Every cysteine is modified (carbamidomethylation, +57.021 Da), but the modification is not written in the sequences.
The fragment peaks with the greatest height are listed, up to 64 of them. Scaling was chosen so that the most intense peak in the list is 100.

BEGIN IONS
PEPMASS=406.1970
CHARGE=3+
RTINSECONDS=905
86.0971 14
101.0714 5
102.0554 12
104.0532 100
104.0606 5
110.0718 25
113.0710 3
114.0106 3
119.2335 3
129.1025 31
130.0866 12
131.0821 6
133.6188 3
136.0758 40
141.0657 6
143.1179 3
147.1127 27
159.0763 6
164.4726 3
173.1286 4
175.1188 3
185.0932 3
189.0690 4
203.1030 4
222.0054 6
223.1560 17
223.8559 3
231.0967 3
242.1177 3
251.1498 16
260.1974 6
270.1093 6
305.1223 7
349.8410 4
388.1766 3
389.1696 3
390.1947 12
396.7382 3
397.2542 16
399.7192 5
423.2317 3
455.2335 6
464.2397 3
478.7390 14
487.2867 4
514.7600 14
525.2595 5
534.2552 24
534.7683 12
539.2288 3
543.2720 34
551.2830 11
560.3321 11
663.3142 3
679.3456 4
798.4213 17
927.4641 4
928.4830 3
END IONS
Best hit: MGTETYHHLK (confidence 0.99)
Modified residues: none | Chemical formula: C53H81N15O16S | Theoretical neutral mass: 1215.5706 Da | Precursor mass error: -1.2 ppm | Explained intensity: 72% | Bond coverage: 7 of 9 | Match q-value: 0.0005 | Taxon: Psylliodes chrysocephalus | Residues the ladder does not order: T5-H7
Explained peaks: y1 (147.1127), y2 (260.1974), y3 (397.2542), y6 (798.4213), y6++ (399.7192), y7 (927.4641), y7++ (464.2397), y8++ (514.7600), y9++ (543.2720), b2 (189.0690), y1-H2O (129.1025), y1-NH3 (130.0866), y7-H2O++ (455.2335), y9-NH3++ (534.7683), internal-GT-CO (131.0821), internal-GT-H2O (141.0657), internal-GT (159.0763), internal-TE-CO (203.1030), internal-HL-CO (223.1560), internal-TE (231.0967), internal-HL (251.1498), internal-GTET (389.1696), imm L/I (86.0971), imm E (102.0554), imm M (104.0532), imm H (110.0718), imm Y (136.0758)

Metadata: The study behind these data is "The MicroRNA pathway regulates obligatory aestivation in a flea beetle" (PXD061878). The biological material was derived from Psylliodes chrysocephalus. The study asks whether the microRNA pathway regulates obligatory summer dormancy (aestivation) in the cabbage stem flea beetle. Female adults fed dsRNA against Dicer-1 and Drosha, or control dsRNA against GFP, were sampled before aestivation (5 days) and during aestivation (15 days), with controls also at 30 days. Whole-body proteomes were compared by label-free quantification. Conditions of this sample: material: whole body, adult females (pool of 4). Proteolysis: trypsin. Instrument = Q Exactive; fragmentation = HCD.